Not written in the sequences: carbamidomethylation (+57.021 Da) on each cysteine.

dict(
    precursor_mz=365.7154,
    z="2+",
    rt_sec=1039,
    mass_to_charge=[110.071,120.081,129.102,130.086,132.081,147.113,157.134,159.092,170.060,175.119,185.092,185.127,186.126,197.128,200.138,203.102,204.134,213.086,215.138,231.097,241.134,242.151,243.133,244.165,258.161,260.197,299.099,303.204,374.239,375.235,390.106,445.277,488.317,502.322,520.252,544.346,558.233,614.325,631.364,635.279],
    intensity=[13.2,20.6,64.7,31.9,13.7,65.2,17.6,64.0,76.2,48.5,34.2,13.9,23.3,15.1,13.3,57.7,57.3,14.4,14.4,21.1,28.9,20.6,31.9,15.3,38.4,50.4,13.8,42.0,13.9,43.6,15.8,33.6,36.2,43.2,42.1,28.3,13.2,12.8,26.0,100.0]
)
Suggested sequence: WVAAVGK 99%
Calculated monoisotopic mass: 729.4174 Da | Precursor error: -1.5 ppm | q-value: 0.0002 | From protein: Prostaglandin E synthase 2 (PTGES2, Q66LN0) | Taxon: Bos taurus
Fragment assignments: 129.102 is y1-H2O, 130.086 is y1-NH3, 147.113 is y1, 159.092 is immonium W, 186.126 is y2-H2O, 204.134 is y2, 242.151 is int. VAA, 258.161 is a2, 303.204 is y3, 374.239 is y4, 445.277 is y5, 544.346 is y6

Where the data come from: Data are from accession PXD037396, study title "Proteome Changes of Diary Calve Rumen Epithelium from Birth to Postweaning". Sample origin: Bos taurus. Sample conditions: strain: Holstein; material: rumen epithelium. For digestion, trypsin was used. Setup: Q Exactive HF, HCD.